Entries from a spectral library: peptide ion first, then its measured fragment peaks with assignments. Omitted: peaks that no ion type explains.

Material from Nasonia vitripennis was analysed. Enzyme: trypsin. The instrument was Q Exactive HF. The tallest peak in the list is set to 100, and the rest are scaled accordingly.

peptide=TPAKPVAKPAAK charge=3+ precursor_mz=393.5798
84.081 33 immonium K-NH3
129.102 100 y1-H2O
130.086 9 y1-NH3
147.113 12 y1
171.112 11 a2
193.623 7 y4(2+)
200.139 14 y2-H2O
218.150 9 y2
359.896 60 y11(3+)
386.241 41 y4
391.249 39 y8(2+)
455.299 9 y9(2+)
539.337 10 y11(2+)
781.493 33 y8
Est. probability: 99%